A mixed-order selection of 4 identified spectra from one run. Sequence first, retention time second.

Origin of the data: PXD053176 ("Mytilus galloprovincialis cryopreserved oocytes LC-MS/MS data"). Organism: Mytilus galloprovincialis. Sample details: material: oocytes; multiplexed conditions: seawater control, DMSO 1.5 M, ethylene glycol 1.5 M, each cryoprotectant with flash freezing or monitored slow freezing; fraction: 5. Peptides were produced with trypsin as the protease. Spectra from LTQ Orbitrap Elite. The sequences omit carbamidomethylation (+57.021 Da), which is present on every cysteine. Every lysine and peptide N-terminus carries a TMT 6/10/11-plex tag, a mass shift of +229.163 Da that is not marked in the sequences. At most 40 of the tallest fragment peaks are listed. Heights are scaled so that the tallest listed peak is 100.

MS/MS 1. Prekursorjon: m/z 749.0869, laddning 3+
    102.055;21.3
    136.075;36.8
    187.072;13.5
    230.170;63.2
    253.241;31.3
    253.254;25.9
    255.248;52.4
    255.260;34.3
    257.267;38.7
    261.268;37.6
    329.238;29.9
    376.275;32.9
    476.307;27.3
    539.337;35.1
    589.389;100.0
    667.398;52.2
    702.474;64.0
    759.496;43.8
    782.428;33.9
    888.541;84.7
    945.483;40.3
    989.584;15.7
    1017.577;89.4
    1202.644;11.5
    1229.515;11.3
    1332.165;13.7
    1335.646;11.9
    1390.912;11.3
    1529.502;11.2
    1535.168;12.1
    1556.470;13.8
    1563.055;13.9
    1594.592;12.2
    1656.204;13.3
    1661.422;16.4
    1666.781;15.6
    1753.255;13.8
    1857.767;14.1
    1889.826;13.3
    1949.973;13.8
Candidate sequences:
#1 VFLLGEEVALYDGAYK - 0.99
Marked peaks: 589.389 b_3; 1017.577 b_7; 888.541 b_6; 702.474 b_4; 230.170 cleaved tag; 667.398 y_4; 759.496 b_5; 945.483 y_6; 136.075 imm. Y; 539.337 y_2; 782.428 y_5; 376.275 y_1; 329.238 b_1; 476.307 b_2; 102.055 imm. E; 989.584 a_7; 187.072 int(GE)
tR = 189.3 min

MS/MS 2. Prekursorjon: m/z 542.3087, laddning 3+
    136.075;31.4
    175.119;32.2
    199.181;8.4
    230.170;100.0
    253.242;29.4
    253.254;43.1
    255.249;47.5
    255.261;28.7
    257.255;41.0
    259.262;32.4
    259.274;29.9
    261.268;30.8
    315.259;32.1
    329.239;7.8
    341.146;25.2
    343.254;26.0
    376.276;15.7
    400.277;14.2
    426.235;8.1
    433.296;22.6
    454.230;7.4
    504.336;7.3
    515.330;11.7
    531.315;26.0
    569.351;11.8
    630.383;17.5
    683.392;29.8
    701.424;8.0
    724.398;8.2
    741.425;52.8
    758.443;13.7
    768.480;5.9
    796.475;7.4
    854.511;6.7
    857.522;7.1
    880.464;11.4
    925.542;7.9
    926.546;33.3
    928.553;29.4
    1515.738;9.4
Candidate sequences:
#1 VAMVAGYGDVGK - 0.99
Marked peaks: 230.170 cleaved tag; 136.075 imm. Y; 531.315 b_3; 433.296 y_2; 630.383 b_4; 376.276 y_1; 400.277 b_2; 758.443 b_6; 701.424 b_5; 329.239 b_1
tR = 116.5 min

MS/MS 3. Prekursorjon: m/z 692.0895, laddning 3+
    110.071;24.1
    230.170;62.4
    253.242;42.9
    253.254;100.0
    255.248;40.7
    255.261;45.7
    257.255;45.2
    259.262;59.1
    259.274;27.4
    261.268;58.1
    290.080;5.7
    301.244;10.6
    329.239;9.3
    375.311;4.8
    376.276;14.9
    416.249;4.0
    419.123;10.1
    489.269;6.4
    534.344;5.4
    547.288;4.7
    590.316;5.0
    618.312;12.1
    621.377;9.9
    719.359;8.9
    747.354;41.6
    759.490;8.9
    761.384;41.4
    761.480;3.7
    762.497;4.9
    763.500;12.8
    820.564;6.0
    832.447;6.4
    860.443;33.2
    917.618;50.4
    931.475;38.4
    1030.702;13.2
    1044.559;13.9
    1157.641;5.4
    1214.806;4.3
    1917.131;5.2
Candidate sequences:
#1 VCEEIAILPSKK - 0.99
Marked peaks: 230.170 cleaved tag; 917.618 y_4; 747.354 b_4; 931.475 b_6; 860.443 b_5; 376.276 y_1; 1044.559 b_7; 1030.702 y_5; 618.312 b_3; 301.244 a_1; 419.123 int(CEE); 329.239 b_1; 719.359 a_4; 489.269 b_2; 832.447 a_5; 820.564 y_3; 1157.641 b_8; 590.316 a_3
tR = 118.4 min

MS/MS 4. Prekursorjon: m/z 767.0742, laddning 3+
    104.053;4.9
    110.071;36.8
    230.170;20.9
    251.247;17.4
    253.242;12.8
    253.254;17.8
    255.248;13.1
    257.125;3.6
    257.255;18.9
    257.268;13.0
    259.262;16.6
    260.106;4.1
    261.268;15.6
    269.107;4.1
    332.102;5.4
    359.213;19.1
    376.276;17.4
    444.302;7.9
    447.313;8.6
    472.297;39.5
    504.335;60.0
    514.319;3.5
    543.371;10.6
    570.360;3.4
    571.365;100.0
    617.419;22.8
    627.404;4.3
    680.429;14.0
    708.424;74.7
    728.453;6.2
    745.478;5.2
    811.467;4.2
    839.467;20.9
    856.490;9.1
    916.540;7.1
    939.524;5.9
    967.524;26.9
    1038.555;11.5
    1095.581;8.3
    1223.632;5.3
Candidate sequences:
#1 EIVHMQAGQCGNQIGAK - 0.99
Marked peaks: 571.365 b_3; 708.424 b_4; 504.335 y_3; 472.297 b_2; 110.071 imm. H; 967.524 b_6; 617.419 y_4; 839.467 b_5; 230.170 cleaved tag; 359.213 b_1; 376.276 y_1; 680.429 a_4; 1038.555 b_7; 543.371 a_3; 447.313 y_2; 1095.581 b_8; 444.302 a_2; 916.540 y_7; 728.453 y_5-NH3; 939.524 a_6; 332.102 int(CGN); 1223.632 b_9; 745.478 y_5; 104.053 imm. M; 811.467 a_5; 260.106 int(MQ); 269.107 int(HM); 257.125 int(QAG)
tR = 87.9 min